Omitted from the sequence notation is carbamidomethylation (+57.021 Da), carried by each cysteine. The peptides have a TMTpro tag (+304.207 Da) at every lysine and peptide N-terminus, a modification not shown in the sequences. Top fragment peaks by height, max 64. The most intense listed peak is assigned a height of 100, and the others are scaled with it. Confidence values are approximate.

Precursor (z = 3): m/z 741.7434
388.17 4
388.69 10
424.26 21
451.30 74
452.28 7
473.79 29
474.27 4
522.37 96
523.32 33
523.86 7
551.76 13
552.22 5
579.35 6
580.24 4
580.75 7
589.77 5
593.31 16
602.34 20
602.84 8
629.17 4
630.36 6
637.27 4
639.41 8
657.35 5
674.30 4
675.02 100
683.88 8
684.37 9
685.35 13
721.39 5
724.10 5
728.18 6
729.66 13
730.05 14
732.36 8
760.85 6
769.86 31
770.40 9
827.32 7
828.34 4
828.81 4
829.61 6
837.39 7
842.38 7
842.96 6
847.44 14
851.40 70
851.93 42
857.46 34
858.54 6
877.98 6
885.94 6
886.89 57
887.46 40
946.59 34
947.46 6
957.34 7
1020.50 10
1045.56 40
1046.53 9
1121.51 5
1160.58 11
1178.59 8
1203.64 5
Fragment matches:
388.69	b5 2+
424.26	b6 2+
451.30	y1
452.28	y1 isotope
473.79	b7 2+
522.37	y2
551.76	b9 2+
589.77	y8 2+
593.31	b10-H2O 2+
602.34	b10 2+
630.36	y9-H2O 2+
639.41	y9 2+
675.02	b11-H2O 2+
684.37	b11 2+
685.35	y3
732.36	b12-H2O 2+
760.85	b13-H2O 2+
769.86	b13 2+
842.38	b14-H2O 2+
847.44	b6
851.40	b14 2+
857.46	y5
858.54	y5 isotope
877.98	b15-H2O 2+
886.89	b15 2+
946.59	b7
947.46	b7 isotope
1020.50	y6
1045.56	b8
1046.53	b8 isotope
1121.51	y7
1160.58	y8-H2O
1178.59	y8
1203.64	b10
Proposed peptide: SAELAAVVGTYDGYAK, 0.99
Modifications: only the fixed ones
Elemental formula: C88[13C]14H161N19[15N]4O31
Precursor error: +0.2 ppm
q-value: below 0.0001

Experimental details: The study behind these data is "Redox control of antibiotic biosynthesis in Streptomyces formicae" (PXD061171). Taxonomy: Streptomyces formicae. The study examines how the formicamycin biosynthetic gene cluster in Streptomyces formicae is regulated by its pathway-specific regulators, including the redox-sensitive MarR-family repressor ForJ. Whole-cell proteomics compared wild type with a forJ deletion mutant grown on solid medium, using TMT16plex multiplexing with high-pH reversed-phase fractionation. Recorded for this sample: material: whole-cell biomass; medium: SFM agar; time: 5 days growth. Proteolysis: trypsin. Which instrument and fragmentation? Orbitrap Eclipse and CID. Fragment tolerance: 0.5 m/z.